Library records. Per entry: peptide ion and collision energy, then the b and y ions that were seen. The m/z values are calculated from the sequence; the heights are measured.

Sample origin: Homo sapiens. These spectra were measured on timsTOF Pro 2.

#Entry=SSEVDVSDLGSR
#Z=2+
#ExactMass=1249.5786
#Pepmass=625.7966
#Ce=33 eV
          mz    Intensity          ion
======================================
     304.114           20           b3
     319.172           94           y3
     403.182           91           b4
     432.257           56           y4
     547.283           41           y5
     617.278           96           b6
     634.315           76           y6
     733.384           57           y7
     819.337           46           b8
     848.411          100           y8
     947.479           44           y9
     989.442           80          b10
    1076.522           20          y10
//

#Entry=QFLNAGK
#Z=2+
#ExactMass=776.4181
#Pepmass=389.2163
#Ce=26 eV
          mz    Intensity          ion
======================================
     204.134           28           y2
     276.134           37           b2
     389.214           56           y4
     389.218           90           b3
     502.298          100           y5
     631.320           55           b6
     649.367           71           y6
//

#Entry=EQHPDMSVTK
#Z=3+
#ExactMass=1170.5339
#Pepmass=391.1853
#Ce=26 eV
          mz    Intensity          ion
======================================
     248.160          100           y2
     389.194           11         y7²⁺
     395.167           25           b3
     413.163           13         b7²⁺
     434.261           13           y4
     565.301           27           y5
     607.247           25           b5
     680.328           49           y6
     777.381           38           y7
//

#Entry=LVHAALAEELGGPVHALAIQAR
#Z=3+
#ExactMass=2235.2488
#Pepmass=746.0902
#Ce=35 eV
          mz    Intensity          ion
======================================
     246.156           32           y2
     350.219           96           b3
     374.215           40           y3
     403.232           39         b8²⁺
     421.256           44           b4
     440.262           51         y8²⁺
     467.753           24         b9²⁺
     487.299           20           y4
     492.293           46           b5
     538.322           73        y10²⁺
     552.806           41        b11²⁺
     558.336           26           y5
     566.833          100        y11²⁺
     581.317           44        b12²⁺
     595.344           35        y12²⁺
     605.377           52           b6
     651.886           41        y13²⁺
     671.420           38           y6
     676.414           42           b7
     716.407           43        y14²⁺
     742.457           47           y7
     747.907           40        b15²⁺
     780.928           44        y15²⁺
     783.425           24        b16²⁺
     805.457           18           b8
     816.447            8        y16²⁺
     872.989           72        y17²⁺
     879.516           55           y8
     908.507           82        y18²⁺
     934.499           20           b9
     944.026           75        y19²⁺
     978.584           19           y9
    1012.555           31        y20²⁺
    1047.583           17          b10
    1132.659           17          y11
    1189.680           17          y12
//

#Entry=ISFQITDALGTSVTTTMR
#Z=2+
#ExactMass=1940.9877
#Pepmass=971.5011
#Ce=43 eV
          mz    Intensity          ion
======================================
     476.250           54           b4
     508.255           42           y4
     589.334           59           b5
     609.302          100           y5
     690.382           57           b6
     805.409           34           b7
     876.446           51           b8
     989.530           14           b9
//

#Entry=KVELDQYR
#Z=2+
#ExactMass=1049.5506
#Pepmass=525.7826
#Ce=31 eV
          mz    Intensity          ion
======================================
     338.182           10           y2
     357.213            8           b3
     466.241           29           y3
     581.268           17           y4
     585.324           11           b5
     694.352           22           y5
     713.383            9           b6
     823.394          100           y6
     876.446            8           b7
     922.463           20           y7
//

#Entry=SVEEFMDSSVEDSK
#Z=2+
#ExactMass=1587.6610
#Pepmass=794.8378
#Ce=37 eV
          mz    Intensity          ion
======================================
     234.145           70           y2
     316.150           68           b3
     349.172           15           y3
     445.193           49           b4
     478.214           59           y4
     577.283           55           y5
     592.261           65           b5
     664.315           66           y6
     723.302           77           b6
     751.347          100           y7
     838.329           68           b7
     866.374           63           y8
     997.414           83           y9
    1144.483           17          y10
    1240.504           14          b11
    1273.525           18          y11
    1402.568           35          y12
//

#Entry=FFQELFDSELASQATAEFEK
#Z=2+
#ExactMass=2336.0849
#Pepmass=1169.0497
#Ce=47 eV
          mz    Intensity          ion
======================================
     276.155           95           y2
     623.304           36           y5
     665.329           62           b5
    1010.479           28           y9
    1143.499          100           b9
//